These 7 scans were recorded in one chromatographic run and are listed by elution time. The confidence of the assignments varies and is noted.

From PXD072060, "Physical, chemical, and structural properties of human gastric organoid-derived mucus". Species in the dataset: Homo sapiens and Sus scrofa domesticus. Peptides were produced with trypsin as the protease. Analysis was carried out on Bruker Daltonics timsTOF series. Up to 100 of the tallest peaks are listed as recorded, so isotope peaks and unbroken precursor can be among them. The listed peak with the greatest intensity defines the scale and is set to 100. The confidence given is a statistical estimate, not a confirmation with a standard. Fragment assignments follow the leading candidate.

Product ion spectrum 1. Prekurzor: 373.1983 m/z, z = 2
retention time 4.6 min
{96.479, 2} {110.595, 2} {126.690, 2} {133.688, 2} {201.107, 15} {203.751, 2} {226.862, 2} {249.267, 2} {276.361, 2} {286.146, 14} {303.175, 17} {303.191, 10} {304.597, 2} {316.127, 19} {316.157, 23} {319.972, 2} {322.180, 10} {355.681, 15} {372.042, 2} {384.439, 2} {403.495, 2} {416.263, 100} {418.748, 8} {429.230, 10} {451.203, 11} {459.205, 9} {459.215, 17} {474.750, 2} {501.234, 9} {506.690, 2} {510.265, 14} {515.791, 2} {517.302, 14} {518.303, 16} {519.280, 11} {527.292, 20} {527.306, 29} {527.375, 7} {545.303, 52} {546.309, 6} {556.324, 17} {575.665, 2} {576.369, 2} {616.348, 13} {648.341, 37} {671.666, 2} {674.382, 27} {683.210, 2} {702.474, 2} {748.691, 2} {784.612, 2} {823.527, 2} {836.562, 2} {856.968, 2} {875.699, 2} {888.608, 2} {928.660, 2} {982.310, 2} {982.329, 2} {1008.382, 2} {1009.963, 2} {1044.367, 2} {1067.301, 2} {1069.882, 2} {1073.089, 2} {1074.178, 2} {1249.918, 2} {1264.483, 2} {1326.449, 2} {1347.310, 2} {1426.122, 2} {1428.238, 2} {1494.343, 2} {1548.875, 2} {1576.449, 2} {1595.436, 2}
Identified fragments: y3-NH3 286.146, y3 303.175, y4 416.263, y5-H2O 527.292, y5 545.303, y5+i 546.309, y6 616.348
Candidate: EAELGAR
How sure: 60%
Measured neutral mass: 744.382 Da

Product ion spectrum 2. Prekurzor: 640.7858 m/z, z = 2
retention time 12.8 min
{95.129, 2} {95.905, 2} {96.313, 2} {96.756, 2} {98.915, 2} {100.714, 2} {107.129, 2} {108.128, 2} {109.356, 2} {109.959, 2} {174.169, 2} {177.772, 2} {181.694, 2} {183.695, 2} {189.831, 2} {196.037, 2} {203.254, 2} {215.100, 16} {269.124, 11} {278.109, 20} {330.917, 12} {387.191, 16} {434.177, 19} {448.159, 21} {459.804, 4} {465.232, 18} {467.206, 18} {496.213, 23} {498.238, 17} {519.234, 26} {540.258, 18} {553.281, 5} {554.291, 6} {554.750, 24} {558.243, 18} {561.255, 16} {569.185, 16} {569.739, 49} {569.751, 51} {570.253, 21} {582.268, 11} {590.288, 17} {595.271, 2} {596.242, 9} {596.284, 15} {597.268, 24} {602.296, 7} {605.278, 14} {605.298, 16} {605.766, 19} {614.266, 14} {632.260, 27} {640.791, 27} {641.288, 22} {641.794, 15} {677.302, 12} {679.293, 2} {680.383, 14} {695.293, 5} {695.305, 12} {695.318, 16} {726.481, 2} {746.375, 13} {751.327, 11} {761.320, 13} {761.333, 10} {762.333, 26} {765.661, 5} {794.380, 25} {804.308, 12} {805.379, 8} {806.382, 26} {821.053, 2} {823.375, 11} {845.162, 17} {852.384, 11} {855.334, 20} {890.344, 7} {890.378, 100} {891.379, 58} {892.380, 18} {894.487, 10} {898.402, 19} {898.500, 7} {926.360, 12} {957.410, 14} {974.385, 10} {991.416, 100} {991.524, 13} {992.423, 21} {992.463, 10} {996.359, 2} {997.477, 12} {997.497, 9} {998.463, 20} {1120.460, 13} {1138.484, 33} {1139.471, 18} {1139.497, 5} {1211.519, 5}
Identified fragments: none made
Candidate: no reliable match
Measured neutral mass: 1279.557 Da

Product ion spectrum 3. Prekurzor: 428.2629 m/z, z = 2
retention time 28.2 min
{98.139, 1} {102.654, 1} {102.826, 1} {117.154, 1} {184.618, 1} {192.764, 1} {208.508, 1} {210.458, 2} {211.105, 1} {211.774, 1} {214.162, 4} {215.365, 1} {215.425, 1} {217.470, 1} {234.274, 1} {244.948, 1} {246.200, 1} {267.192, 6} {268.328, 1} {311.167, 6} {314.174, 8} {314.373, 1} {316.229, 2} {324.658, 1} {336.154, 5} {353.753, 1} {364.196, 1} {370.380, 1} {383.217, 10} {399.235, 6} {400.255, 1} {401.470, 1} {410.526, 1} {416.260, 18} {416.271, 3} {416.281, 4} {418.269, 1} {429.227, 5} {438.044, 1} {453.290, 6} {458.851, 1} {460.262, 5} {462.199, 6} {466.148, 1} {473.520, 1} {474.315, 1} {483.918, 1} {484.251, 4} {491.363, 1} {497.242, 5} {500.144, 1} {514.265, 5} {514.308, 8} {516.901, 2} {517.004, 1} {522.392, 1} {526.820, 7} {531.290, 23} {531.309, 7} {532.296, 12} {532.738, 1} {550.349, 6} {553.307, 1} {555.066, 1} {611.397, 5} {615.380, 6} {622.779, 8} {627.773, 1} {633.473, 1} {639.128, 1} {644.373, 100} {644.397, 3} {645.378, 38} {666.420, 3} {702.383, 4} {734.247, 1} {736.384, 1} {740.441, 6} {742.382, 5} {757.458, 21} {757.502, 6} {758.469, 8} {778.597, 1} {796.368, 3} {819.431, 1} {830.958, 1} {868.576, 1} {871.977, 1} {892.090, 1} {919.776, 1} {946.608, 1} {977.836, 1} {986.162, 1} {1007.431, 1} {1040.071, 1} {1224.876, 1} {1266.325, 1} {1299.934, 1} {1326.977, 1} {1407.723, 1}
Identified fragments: none made
Candidate: unassigned
Measured neutral mass: 854.511 Da

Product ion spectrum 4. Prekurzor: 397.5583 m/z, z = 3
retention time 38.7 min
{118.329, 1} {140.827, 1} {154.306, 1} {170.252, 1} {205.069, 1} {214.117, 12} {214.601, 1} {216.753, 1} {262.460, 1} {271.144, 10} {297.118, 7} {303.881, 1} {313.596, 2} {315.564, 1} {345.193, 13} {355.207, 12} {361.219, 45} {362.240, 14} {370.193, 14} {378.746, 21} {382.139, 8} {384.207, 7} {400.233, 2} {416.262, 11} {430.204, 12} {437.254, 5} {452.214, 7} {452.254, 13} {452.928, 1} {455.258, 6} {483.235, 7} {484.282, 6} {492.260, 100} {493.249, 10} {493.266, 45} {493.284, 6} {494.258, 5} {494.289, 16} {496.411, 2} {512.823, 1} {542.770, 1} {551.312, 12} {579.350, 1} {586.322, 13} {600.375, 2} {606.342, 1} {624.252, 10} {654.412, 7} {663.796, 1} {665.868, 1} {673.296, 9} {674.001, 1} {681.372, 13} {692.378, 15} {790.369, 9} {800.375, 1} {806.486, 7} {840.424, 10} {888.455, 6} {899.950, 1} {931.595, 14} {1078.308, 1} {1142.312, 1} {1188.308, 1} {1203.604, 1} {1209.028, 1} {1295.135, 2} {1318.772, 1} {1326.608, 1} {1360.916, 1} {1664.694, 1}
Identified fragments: y3 361.219, y4 492.260, y4+i 493.266, b6 586.322, y6 692.378
Candidate: VVNVSSIMSVR
How sure: 90%
Organism: Homo sapiens
Measured neutral mass: 1189.653 Da
Order taken from the database: V1-S5, S9-R11

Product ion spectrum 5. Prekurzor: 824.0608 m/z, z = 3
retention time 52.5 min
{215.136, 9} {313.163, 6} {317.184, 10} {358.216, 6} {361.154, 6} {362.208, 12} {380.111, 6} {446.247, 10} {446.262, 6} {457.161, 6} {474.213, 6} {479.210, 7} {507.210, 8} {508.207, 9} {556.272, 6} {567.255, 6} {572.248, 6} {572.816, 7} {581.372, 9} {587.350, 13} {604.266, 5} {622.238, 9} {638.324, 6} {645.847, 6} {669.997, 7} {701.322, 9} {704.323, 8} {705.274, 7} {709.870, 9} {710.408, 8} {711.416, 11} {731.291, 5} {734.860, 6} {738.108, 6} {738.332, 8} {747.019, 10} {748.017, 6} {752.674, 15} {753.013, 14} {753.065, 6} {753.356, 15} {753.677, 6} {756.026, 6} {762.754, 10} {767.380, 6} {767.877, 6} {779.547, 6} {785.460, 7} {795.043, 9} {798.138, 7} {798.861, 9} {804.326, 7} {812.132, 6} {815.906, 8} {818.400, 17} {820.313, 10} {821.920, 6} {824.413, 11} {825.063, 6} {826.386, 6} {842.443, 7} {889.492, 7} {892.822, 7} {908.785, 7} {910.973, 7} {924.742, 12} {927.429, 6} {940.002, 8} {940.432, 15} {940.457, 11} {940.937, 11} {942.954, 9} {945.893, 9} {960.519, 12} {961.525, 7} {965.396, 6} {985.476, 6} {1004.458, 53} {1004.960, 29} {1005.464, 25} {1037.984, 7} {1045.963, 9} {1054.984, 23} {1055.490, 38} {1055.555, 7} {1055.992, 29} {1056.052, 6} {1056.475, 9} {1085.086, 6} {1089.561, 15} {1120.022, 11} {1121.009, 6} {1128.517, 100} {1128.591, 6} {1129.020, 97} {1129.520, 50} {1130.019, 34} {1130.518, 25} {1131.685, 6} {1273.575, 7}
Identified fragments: b3 362.208, int(FTEE) 507.210, y12²⁺ 709.870, y13²⁺ 767.380, y13²⁺+i 767.877, y8 960.519, y8+i 961.525, y17²⁺ 1004.458, y17²⁺+i 1004.960, y17²⁺+2i 1005.464, y18²⁺ 1054.984, y18²⁺+i 1055.490, y18²⁺+2i 1055.992, y9 1089.561, y19²⁺ 1128.517, y19²⁺+i 1129.020, y19²⁺+2i 1129.520, y19²⁺+3i 1130.019
Candidate: TIFTEEDTDETVESYEHLALK
How sure: 90%
Organism: Homo sapiens
Measured neutral mass: 2469.161 Da
Order taken from the database: T1-I2, E5-T8, E10-V12, S14-K21

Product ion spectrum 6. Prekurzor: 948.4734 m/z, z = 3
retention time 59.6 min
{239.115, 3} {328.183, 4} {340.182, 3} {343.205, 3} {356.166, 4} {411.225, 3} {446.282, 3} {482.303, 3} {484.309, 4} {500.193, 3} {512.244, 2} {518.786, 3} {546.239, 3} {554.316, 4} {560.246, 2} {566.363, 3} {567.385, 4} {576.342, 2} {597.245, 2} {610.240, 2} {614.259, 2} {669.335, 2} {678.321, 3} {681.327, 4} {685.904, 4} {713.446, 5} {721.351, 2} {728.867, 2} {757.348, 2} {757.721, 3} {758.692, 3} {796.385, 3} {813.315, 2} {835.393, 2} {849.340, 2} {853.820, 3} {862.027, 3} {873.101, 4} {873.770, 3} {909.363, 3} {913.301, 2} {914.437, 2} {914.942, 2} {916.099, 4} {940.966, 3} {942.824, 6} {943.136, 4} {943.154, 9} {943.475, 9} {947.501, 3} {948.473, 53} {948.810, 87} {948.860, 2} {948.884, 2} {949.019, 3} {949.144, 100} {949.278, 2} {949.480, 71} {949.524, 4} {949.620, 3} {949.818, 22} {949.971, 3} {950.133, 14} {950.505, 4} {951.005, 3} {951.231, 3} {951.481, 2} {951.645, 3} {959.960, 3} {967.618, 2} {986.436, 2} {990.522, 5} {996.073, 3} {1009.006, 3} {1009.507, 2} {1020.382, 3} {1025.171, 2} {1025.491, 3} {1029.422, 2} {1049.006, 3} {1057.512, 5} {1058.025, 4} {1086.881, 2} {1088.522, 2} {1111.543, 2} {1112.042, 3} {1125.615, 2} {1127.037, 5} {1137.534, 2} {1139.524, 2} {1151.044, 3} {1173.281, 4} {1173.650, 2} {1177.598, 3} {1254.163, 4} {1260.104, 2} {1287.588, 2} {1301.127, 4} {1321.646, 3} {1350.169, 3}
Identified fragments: b3 328.183, b13-H2O²⁺ 669.335, b13²⁺ 678.321, b17²⁺ 914.437, b17²⁺+i 914.942, precursor³⁺ 948.473, precursor³⁺+i 948.810, y17²⁺ 951.481, y20-H2O²⁺ 1111.543, y20-H2O²⁺+i 1112.042
Candidate: LDVYLSHNPAGTSVQNMFHWTQAVK
How sure: 90%
Organism: Homo sapiens
Measured neutral mass: 2842.398 Da
Order taken from the database: L1-V3, Y4-N8, P9-S13, V14-M17, F18-K25

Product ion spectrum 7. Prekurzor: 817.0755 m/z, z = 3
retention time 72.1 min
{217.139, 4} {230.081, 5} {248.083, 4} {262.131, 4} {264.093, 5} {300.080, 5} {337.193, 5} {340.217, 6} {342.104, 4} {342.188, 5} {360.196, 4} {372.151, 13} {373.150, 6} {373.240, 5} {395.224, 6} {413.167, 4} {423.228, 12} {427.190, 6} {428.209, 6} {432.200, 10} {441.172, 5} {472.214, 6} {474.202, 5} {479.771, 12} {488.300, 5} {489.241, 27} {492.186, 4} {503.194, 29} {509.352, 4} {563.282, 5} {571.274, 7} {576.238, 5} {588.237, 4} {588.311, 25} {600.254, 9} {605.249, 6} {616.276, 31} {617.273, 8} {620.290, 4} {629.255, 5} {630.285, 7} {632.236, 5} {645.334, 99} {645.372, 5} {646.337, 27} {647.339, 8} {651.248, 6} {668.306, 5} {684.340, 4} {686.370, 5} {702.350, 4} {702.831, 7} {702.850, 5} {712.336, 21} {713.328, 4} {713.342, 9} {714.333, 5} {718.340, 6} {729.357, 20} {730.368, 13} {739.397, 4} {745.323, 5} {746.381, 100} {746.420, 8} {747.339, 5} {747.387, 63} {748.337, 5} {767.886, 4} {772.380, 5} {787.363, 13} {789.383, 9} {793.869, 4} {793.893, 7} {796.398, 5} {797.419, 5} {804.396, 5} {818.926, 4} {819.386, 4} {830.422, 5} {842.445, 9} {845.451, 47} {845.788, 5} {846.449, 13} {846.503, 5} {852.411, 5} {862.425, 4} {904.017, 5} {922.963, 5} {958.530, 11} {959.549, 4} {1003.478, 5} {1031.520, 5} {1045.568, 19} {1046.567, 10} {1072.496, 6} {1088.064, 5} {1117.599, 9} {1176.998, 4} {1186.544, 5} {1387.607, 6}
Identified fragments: y3-H2O 342.188, y3 360.196, b4 372.151, y8²⁺ 423.228, y4-NH3 472.214, y9²⁺ 479.771, y4 489.241, b5 503.194, y5 588.311, b6 616.276, y6 645.334, y6+i 646.337, y6+2i 647.339, b7-NH3 712.336, b7-NH3+i 713.342, b7 729.357, y7 746.381, y7+i 747.387, y15²⁺ 804.396, b8 842.445, y8 845.451, y8+i 846.449, y16-NH3²⁺ 852.411, y9 958.530, y10 1045.568, y10+i 1046.567, b10 1072.496, b11 1186.544, b13-NH3 1387.607
Candidate: NAADMILLDDNFASIVTGVEQGR
How sure: 99%
Measured neutral mass: 2448.205 Da
Order taken from the database: N1-D4, F12-A13, Q21-R23